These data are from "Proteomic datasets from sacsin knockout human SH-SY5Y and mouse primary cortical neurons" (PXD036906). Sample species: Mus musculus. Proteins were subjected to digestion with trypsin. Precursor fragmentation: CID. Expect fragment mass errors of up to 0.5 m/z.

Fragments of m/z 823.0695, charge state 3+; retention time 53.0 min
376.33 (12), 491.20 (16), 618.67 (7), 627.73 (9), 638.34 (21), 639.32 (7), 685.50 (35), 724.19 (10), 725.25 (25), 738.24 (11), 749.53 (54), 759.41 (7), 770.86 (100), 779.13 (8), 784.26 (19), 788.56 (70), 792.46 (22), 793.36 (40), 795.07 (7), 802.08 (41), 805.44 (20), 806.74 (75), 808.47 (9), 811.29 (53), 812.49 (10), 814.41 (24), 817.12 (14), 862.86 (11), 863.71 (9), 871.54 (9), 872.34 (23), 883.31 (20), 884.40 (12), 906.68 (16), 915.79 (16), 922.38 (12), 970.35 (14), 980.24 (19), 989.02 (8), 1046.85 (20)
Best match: [+229.1629]-QIHEADTTEDQSGTSFDK[+229.1629], probability 99%
Modifications: a TMT 6/10/11-plex tag on the N-terminus and a TMT 6/10/11-plex tag on K18; Molecular formula: C98[13C]8H165N25[15N]2O40; Error: -2.0 ppm; Intensity explained: 38%; Cleavages seen: 7 of 17; Termini: one end was not made by the enzyme; Order not shown by the fragments: Q1-E9, G13-T14, D17-K18
Interpreted peaks: 491.20 [y2+]; 638.34 [y3+]; 725.25 [y4+]; 883.31 [y6+]; 970.35 [y7+]; 627.73 [b9++]; 685.50 [b10++]; 749.53 [b11++]; 793.36 [b12++]; 872.34 [b14++]; 915.79 [b15++]; 989.02 [b16++]; 618.67 [b9-H2O++]; 862.86 [b14-H2O++]; 784.26 [b12-NH3++ or b12-H2O++]; 817.12 [parent-H2O+++]; 639.32 [y3+ isotope]; 884.40 [y6+ isotope]